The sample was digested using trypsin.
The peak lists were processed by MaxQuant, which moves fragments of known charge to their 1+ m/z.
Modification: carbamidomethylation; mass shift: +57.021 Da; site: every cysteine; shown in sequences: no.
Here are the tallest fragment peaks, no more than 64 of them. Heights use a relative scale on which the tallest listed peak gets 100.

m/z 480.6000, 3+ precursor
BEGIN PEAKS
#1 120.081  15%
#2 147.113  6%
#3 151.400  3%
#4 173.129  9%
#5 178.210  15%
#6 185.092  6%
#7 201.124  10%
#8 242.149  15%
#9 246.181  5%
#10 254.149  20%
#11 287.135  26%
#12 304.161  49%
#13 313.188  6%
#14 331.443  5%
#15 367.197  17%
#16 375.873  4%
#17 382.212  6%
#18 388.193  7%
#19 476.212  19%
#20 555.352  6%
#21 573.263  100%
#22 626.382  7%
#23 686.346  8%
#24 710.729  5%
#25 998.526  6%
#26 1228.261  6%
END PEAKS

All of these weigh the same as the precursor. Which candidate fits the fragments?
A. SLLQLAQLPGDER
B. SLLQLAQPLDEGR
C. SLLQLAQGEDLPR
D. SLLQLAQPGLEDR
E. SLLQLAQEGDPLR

A

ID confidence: almost certain, 99%
Labelled peaks: a(2) at 173.129; b(2) at 201.124; internal LQ at 242.149; y(5)++ at 287.135; y(2) at 304.161; internal QLA at 313.188; y(4) at 476.212; b(5) at 555.352; y(5) at 573.263; b(6) at 626.382; y(6) at 686.346; y(9) at 998.526